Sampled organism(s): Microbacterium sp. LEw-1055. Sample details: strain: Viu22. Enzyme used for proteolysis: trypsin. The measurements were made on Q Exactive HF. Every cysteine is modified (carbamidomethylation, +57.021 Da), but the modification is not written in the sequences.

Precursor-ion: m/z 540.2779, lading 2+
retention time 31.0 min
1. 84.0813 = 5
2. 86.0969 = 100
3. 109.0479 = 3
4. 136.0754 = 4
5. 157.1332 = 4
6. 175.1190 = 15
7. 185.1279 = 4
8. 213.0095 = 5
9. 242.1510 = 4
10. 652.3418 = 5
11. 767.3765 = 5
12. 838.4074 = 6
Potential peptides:
1. GAIADQSVYR | probable, 90%
Formula: C46H74N14O16; Calculated mass: 1078.5407 Da; Matched intensity: 92%; Backbone bonds with an ion: 4 of 9; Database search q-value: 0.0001; Neutral mass: 1078.541 Da; Residues the ladder does not order: G1-I3, Q6-Y9
Assignments: 86.0969 [imm L/I] | 136.0754 [imm Y] | 157.1332 [AI-CO internal] | 175.1190 [y1] | 185.1279 [AI internal] | 242.1510 [b3] | 652.3418 [y5] | 767.3765 [y6] | 838.4074 [y7]